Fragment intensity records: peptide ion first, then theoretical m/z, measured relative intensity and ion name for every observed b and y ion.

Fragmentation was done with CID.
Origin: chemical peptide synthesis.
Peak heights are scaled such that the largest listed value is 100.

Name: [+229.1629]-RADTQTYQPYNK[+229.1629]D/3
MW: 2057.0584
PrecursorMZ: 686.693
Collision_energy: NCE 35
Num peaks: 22
286.671 10 b3(2+)
401.224 2 b5(2+)
433.234 12 y5(2+)
451.748 6 b6(2+)
457.308 2 b2
491.303 6 y2
497.264 2 y6(2+)
533.280 19 b7(2+)
572.335 6 b3
597.309 100 b8(2+)
605.346 17 y3
629.319 12 y8(2+)
645.836 6 b9(2+)
673.383 6 b4
727.367 6 b10(2+)
768.409 8 y4
784.389 6 b11(2+)
801.442 4 b5
865.462 81 y5
902.489 2 b6
1065.553 6 b7
1193.611 10 b8

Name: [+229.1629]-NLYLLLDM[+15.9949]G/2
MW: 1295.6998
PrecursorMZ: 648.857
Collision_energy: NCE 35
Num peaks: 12
223.075 11 y2
338.102 38 y3
451.186 43 y4
457.297 4 b2
564.270 29 y5
620.361 20 b3
677.354 10 y6
733.445 41 b4
840.417 3 y7
846.529 100 b5
959.613 93 b6
1074.640 26 b7

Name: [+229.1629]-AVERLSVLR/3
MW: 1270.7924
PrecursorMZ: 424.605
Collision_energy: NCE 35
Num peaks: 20
175.119 49 y1
237.655 2 y4(2+)
288.203 15 y2
294.197 3 y5(2+)
301.207 11 b1
343.213 53 b4(2+)
372.248 96 y6(2+)
387.271 22 y3
400.276 41 b2
436.769 4 y7(2+)
443.271 24 b6(2+)
474.303 58 y4
486.303 12 y8(2+)
492.806 88 b7(2+)
529.318 56 b3
549.348 100 b8(2+)
587.388 48 y5
685.419 1 b4
885.536 2 b6
984.604 4 b7